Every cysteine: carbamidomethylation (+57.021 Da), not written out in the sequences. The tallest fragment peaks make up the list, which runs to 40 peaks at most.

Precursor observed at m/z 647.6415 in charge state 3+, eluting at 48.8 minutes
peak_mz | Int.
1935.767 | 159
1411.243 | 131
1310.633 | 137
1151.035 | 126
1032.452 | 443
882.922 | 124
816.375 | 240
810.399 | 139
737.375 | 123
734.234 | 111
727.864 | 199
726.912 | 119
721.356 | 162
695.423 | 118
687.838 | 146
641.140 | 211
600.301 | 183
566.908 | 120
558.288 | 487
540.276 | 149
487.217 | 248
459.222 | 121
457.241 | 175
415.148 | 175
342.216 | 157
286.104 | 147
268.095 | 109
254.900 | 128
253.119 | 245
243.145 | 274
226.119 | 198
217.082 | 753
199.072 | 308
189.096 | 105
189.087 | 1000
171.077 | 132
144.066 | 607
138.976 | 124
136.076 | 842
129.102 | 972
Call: DTSEIKDQDVTDNKVYA [90%]
Calculated mass: 1939.9011 Da
Error: +0.8 ppm
Explained intensity: 45%
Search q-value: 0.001
Protein match: Rapamycin-insensitive companion of mTOR (LOC113494981, A0A7E5VM20)
Organism: Trichoplusia ni
Measured neutral mass: 1939.903 Da
Stretches of unproven order: D1-T2, S3-Q8, T11-V15, Y16-A17
Explained peaks: immonium Y = 136.076; a2 = 189.087; b2-H2O = 199.072; b2 = 217.082; y2 = 253.119; b3-H2O = 286.104; int NKV = 342.216; b4-H2O = 415.148; int DNKV = 457.241; b8²⁺ = 459.222; int KDQD = 487.217; y7 = 810.399; b9 = 1032.452

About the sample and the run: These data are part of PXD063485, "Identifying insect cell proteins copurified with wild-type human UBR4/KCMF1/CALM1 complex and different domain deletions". Sample from Trichoplusia ni. Conditions of this sample: strain: High Five cells; material: purified recombinant human UBR4/KCMF1/CALM1 complex with copurified insect proteins; extract: HisTrap affinity and size-exclusion purification. Proteins were subjected to digestion with Asp-N. Fragmentation was carried out by HCD, with Orbitrap Exploris 480 as the instrument.